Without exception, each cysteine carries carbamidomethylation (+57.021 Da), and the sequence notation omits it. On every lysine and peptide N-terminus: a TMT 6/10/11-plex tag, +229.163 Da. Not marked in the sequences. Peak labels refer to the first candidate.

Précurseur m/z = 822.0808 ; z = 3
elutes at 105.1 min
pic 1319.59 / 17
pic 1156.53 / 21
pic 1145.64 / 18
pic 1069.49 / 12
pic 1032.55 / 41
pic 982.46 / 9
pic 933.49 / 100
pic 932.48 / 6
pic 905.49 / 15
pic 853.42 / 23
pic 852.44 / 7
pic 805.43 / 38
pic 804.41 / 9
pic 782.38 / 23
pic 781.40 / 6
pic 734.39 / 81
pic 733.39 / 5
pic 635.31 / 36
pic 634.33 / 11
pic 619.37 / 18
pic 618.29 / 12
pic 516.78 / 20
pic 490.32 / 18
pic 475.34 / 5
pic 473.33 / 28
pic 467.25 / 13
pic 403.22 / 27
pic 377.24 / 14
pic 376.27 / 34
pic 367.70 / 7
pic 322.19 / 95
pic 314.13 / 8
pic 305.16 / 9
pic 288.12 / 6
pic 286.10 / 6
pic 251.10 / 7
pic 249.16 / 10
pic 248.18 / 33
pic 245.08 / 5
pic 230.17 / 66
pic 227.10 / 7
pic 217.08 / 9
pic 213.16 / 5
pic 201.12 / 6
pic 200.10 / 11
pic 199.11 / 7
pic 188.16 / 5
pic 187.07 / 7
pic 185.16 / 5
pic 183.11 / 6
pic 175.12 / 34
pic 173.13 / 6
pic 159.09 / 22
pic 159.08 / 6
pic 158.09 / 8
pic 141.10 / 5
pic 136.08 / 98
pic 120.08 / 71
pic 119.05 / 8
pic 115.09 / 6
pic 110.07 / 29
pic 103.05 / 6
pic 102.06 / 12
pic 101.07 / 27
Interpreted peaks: y1 175.12, y2 322.19, y5 635.31, y6 782.38, y7 853.42, y8 982.46, y9 1069.49, y10 1156.53, y11 1319.59, b1 377.24, b2 490.32, b3 619.37, b4 734.39, b5 805.43, b6 933.49, b7 1032.55, b8 1145.64, y1-NH3 158.09, y2-NH3 305.16, y5-NH3 618.29, a6 905.49, DA-CO internal 159.08, VL-CO internal 185.16, DA internal 187.07, PT internal 199.11, AQ internal 200.10, VL internal 213.16, SE internal 217.08, ED internal 245.08, YS internal 251.10, SEA internal 288.12, PTN(deam) internal 314.13, imm. Q 101.07, imm. E 102.06, imm. F 120.08, imm. Y 136.08, tag ion 230.17
Best candidate: FIEDAQVLYSSEAFPTN(deam)FR
Est. probability: 98%
Precursor neutral mass: 2463.221 Da | Order not fixed by the main ion series: P15-N17

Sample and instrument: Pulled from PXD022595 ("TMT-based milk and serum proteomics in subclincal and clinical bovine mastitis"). In terms of species, the sample is from Bos taurus. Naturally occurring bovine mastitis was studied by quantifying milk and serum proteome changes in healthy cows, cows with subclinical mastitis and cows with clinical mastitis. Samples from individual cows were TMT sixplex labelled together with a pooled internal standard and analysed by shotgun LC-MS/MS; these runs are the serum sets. The sample: material: serum. Cleavage enzyme: trypsin. Note that the instrument was Q Exactive.